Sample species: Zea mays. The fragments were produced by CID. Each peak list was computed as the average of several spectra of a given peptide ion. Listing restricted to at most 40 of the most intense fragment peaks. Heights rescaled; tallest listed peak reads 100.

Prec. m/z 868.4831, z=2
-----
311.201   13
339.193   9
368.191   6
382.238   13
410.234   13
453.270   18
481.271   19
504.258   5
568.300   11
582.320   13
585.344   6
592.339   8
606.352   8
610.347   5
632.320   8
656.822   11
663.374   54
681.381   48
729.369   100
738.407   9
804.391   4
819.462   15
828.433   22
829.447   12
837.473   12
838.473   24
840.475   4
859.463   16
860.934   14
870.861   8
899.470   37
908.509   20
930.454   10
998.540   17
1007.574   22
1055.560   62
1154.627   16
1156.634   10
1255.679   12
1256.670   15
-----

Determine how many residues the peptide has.
18 residues long.

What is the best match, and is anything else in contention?
1. GPAIAATVGVAVPQVEEK - 99%

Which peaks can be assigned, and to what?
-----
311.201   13 ?
339.193   9 ?
368.191   6 ?
382.238   13 a5
410.234   13 b5
453.270   18 a6
481.271   19 b6
504.258   5 y4
568.300   11 ?
582.320   13 b7
585.344   6 ?
592.339   8 ?
606.352   8 ?
610.347   5 ?
632.320   8 y5
656.822   11 ?
663.374   54 b8-H2O
681.381   48 b8
729.369   100 y6
738.407   9 b9
804.391   4 ?
819.462   15 b10-H2O
828.433   22 y7
829.447   12 y7 isotope
837.473   12 b10
838.473   24 ?
840.475   4 ?
859.463   16 prec-H2O++
860.934   14 ?
870.861   8 ?
899.470   37 y8
908.509   20 b11
930.454   10 ?
998.540   17 y9
1007.574   22 b12
1055.560   62 y10
1154.627   16 y11
1156.634   10 ?
1255.679   12 y12
1256.670   15 y12 isotope
-----

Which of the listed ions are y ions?
y4, y5, y6, y7, y8, y9, y10, y11 and y12.

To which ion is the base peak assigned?
Peak m/z 729.369 -> y6: the last 6 residues (PQVEEK), charge 1+.